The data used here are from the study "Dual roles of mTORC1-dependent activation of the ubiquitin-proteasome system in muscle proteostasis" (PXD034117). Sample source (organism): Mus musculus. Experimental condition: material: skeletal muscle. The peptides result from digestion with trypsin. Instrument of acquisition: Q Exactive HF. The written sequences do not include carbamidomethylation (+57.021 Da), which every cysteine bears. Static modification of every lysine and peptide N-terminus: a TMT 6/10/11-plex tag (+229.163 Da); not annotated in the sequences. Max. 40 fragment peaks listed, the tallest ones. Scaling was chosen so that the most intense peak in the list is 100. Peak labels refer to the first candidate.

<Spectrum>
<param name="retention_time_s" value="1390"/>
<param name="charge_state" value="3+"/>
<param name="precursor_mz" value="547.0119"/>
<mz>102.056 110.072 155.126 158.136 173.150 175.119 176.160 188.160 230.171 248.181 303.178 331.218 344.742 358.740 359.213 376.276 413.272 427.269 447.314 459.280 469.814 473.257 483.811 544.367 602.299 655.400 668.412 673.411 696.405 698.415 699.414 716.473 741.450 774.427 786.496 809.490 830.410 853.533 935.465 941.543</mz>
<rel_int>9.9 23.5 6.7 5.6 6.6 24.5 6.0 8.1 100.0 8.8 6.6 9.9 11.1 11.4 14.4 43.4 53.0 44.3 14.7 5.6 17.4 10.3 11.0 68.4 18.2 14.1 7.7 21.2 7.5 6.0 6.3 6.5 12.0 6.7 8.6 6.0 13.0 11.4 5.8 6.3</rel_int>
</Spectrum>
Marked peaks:
- y1, 376.276
- y2, 447.314
- y3, 544.367
- y4, 673.411
- y5, 786.496
- b1, 359.213
- b2, 716.473
- b2²⁺, 358.740
- b3, 853.533
- b3²⁺, 427.269
- b4²⁺, 483.811
- y4-H2O, 655.400
- a1, 331.218
- imm E, 102.056
- imm H, 110.072
- cleaved tag, 230.171
Ranking:
1. EKHIEPAK [very high, 99%]
Mods: only the fixed ones; Calculated mass: 1638.0073 Da; Error: +4.0 ppm; Matched intensity: 61%; Backbone bonds with an ion: 7 of 7; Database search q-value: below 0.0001; Protein match: Triadin (Trdn, E9Q9K5); Species: Mus musculus; Order not shown by the fragments: none